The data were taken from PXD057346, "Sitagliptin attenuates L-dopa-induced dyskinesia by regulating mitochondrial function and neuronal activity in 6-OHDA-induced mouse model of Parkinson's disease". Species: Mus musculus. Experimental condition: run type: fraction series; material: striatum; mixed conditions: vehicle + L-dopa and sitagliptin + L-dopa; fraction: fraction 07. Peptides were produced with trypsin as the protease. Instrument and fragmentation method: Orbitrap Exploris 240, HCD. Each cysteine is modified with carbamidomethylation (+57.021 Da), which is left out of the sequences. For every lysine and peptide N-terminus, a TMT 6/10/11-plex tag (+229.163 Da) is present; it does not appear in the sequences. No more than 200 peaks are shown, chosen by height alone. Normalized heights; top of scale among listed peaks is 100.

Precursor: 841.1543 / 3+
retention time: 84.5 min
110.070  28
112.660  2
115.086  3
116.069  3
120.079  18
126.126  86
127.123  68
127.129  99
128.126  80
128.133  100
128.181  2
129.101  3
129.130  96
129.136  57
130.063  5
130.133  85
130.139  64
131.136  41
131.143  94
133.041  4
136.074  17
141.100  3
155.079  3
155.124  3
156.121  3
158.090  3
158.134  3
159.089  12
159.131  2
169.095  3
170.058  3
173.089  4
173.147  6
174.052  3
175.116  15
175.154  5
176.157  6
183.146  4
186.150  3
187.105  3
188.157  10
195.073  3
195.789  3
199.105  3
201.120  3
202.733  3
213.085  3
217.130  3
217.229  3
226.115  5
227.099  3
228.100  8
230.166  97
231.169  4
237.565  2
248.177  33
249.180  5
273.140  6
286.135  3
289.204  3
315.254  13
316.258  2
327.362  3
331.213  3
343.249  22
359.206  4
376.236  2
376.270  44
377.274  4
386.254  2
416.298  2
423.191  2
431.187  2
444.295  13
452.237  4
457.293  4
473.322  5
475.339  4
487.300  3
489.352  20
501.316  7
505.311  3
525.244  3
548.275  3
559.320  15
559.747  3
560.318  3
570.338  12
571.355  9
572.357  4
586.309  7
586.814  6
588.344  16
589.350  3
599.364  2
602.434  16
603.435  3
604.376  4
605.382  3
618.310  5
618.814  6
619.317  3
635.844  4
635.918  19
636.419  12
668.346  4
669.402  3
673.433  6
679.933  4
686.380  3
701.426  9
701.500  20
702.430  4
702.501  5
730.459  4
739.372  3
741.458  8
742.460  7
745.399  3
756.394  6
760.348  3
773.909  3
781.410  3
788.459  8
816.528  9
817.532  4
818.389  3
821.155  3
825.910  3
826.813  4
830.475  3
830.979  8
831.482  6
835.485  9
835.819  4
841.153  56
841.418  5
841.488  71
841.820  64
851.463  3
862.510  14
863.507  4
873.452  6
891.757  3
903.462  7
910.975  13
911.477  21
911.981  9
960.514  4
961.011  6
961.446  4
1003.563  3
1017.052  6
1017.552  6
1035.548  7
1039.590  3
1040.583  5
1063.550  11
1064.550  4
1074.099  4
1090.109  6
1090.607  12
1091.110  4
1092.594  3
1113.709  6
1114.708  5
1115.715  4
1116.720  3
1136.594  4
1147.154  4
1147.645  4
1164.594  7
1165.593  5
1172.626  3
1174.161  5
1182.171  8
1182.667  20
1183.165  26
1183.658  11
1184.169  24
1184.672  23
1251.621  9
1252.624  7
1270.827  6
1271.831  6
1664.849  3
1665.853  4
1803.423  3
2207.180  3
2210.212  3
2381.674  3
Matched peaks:
- reporter ion, 126.126
- reporter ion, 127.123
- reporter ion, 127.129
- reporter ion, 128.126
- reporter ion, 128.133
- reporter ion, 129.130
- reporter ion, 129.136
- reporter ion, 130.133
- reporter ion, 130.139
- reporter ion, 131.136
- reporter ion, 131.143
- W immonium, 159.089
- intact tag, 230.166
- intact tag isotope, 231.169
- internal-TSP, 286.135
- a1, 315.254
- a1 isotope, 316.258
- b1, 343.249
- y1, 376.270
- y1 isotope, 377.274
- a2, 416.298
- b2, 444.295
- a3, 473.322
- y2, 489.352
- b3, 501.316
- b4-H2O, 570.338
- b4, 588.344
- b4 isotope, 589.350
- y3, 602.434
- y3 isotope, 603.435
- y7++, 635.918
- y7++ isotope, 636.419
- internal-PKDV, 669.402
- a5, 673.433
- b5, 701.426
- y4, 701.500
- b5 isotope, 702.430
- y4 isotope, 702.501
- b6, 788.459
- y5, 816.528
- y5 isotope, 817.532
- y10-NH3++, 830.475
- prec-NH3+++, 835.485
- prec-NH3+++ isotope, 835.819
- prec+++, 841.153
- prec+++ isotope, 841.488
- prec+++ 2nd isotope, 841.820
- b13++, 910.975
- b13++ isotope, 911.477
- b13++ 2nd isotope, 911.981
- b14++, 960.514
- b14++ isotope, 961.011
- b15++, 1017.052
- b15++ isotope, 1017.552
- a8, 1035.548
- y15++, 1039.590
- b8, 1063.550
- b8 isotope, 1064.550
- y16++, 1090.109
- y16++ isotope, 1090.607
- y16++ 2nd isotope, 1091.110
- a9, 1136.594
- b9, 1164.594
- b9 isotope, 1165.593
- b10, 1251.621
- b10 isotope, 1252.624
- y7, 1270.827
- y7 isotope, 1271.831
Best match: LTGSLSGW[Dioxidation]TSPKDVILK (fairly confident)
Modifications: dioxidation on W8
Elemental formula: C106[13C]12H196N23[15N]3O33
Calculated monoisotopic mass: 2520.4772 Da
Mass error: -14.3 ppm
Bond coverage: 14 of 16
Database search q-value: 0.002
Taxon: Mus musculus
Precursor neutral mass: 2520.441 Da